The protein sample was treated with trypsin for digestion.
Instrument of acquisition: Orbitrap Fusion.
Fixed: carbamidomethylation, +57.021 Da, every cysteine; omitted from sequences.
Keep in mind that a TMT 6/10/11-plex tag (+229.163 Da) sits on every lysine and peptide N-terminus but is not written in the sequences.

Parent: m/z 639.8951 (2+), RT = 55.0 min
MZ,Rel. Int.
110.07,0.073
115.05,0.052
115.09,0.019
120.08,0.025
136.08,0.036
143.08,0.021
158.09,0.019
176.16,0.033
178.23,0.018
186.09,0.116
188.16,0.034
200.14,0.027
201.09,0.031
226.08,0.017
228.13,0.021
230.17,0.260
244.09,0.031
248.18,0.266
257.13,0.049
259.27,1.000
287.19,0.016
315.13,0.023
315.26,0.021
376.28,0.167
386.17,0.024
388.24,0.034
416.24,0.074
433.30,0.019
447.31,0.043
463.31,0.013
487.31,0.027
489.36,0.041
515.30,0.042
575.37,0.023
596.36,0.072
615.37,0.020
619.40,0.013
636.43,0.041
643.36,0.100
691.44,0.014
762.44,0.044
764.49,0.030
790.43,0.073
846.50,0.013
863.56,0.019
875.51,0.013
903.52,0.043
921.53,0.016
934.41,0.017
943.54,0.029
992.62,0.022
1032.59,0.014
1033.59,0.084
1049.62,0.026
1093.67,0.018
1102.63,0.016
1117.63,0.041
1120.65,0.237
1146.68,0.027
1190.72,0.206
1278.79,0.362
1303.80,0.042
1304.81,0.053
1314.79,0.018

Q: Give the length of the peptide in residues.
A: It contains 7 residues.

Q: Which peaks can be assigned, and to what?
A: prec (1278.79), intact tag (230.17), y1 (376.28), b4 (643.36), b2 (416.24), b5 (790.43), a5 (762.44), b6 (903.52), b3 (515.30), y3 (636.43), y2 (489.36), a2 (388.24), y4 (764.49), a3 (487.31), immonium F (120.08), a4 (615.37), y5 (863.56), b1 (287.19), y3-NH3 (619.40)

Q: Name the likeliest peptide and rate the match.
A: GEVQFLK
Estimated confidence: near certain

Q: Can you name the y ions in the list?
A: y1, y2, y3, y4 and y5.

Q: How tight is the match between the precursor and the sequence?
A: Calculated m/z: 639.8947; error: +0.6 ppm.

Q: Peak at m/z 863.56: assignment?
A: m/z 863.56 is y5: the last 5 residues (VQFLK), charge 1+.